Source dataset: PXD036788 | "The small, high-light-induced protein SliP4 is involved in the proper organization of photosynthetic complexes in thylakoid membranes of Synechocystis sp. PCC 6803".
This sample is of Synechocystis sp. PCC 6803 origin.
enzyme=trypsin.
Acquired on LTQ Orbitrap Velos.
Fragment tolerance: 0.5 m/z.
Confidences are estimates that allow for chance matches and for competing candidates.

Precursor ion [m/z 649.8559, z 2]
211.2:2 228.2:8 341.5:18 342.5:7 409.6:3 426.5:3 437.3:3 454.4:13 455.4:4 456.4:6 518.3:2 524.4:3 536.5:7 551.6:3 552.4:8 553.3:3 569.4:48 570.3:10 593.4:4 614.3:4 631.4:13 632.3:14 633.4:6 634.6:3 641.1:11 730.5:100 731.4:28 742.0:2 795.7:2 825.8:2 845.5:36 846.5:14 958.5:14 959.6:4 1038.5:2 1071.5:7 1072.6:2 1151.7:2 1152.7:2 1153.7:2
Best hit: INLLDPPEM(+15.99)IK (confidence 98%)
Molecular formula: C58H99N13O18S
Theoretical neutral mass: 1297.6952 Da
Mass error: +1.6 ppm
Share of listed intensity explained: 76%
Source protein: Tryptophan--tRNA ligase (trpS, P73655)
Residues: 211-221
Organism: Synechocystis sp.
Neutral mass: 1297.697 Da
Order not fixed by the main ion series: P6-I10
Peak assignments:
  730.5 y6
  845.5 y7
  958.5 y8
  1071.5 y9
  593.4 y10++
  228.2 b2
  454.4 b4
  569.4 b5
  1152.7 b10
  518.3 y4-H2O
  211.2 b2-NH3
  437.3 b4-NH3
  552.4 b5-NH3
  641.1 precursor-H2O++
  455.4 b4 13C
  553.3 b5-NH3 13C
  570.3 b5 13C
  731.4 y6 13C
  846.5 y7 13C
  959.6 y8 13C
  1072.6 y9 13C